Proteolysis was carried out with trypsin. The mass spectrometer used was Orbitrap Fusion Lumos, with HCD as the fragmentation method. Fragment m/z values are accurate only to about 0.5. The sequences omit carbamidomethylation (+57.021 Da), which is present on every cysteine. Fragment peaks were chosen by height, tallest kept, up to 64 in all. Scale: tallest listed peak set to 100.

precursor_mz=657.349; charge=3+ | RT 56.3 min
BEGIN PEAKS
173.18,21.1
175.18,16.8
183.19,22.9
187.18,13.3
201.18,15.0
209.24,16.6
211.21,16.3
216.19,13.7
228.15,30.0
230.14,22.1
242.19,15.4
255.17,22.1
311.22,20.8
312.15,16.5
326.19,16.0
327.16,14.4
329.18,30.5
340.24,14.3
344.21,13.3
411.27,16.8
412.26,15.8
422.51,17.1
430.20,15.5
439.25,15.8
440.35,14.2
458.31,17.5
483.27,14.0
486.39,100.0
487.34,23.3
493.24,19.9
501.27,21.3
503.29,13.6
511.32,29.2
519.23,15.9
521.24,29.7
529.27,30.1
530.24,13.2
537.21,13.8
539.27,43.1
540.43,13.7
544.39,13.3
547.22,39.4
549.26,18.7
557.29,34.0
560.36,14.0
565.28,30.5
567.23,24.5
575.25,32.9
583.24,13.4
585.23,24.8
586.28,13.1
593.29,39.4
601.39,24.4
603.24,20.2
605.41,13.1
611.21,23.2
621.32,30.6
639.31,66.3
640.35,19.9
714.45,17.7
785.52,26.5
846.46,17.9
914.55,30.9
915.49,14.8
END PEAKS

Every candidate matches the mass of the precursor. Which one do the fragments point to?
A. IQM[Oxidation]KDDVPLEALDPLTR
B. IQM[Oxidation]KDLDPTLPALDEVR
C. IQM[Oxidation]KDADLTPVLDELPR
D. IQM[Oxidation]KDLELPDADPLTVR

IQM[Oxidation]KDDVPLEALDPLTR, labeled A.

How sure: confident, 99%
Annotation:
ion	m/z
y1 +R	175.18
y4 +PLT	486.39
y5 +D	601.39
y6 +L	714.45
y7 +A	785.52
y8 +E	914.55
b2 +IQ	242.19
b7	846.46
b9++ +PL	529.27
b10++ +E	593.29
y4 isotope	487.34
y8 isotope	915.49